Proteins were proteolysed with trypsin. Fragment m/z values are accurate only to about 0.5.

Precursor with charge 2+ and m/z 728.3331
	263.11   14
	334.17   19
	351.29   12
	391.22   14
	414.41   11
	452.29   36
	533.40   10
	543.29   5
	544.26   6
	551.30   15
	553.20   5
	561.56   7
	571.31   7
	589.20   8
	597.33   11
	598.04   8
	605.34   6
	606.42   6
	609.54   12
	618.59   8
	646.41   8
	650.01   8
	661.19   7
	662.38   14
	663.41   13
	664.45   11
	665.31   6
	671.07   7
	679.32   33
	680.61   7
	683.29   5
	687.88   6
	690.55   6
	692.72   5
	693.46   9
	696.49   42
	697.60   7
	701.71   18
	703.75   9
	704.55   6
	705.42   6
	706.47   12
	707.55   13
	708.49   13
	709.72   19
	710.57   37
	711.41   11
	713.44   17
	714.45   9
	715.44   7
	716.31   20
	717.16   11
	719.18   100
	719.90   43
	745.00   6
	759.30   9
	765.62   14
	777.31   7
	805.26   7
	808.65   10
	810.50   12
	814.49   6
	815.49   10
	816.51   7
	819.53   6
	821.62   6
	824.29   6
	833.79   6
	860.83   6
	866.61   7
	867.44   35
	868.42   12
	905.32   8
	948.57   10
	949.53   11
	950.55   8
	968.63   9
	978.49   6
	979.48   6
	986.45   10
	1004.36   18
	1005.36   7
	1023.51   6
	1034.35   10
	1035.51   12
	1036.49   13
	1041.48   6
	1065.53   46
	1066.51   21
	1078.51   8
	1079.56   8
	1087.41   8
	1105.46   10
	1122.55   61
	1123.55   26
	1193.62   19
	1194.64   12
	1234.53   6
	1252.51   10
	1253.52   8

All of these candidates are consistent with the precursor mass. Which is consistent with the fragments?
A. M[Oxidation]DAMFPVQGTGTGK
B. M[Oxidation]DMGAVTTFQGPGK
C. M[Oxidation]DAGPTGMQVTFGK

C fits best.

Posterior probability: 0.99
Interpreted peaks:
ion	m/z
y3	351.29
y4	452.29
y5	551.30
y6	679.32
y7	810.50
y8	867.44
y9	968.63
y10	1065.53
y11	1122.55
y12	1193.62
y12^2+	597.33
b2	263.11
b4	391.22
b6	589.20
b8	777.31
b9	905.32
b10	1004.36
b11	1105.46
b12	1252.51
y6-17	662.38
b6-18	571.31
b8-18	759.30
b10-18	986.45
b11-18	1087.41
b12-18	1234.53
b3 or y3-17	334.17
y10^2+ or y5-18	533.40
precursor-18^2+	719.18
y8 M+1	868.42
b10 M+1	1005.36
y10 M+1	1066.51
y11 M+1	1123.55
y12 M+1	1194.64
b12 M+1	1253.52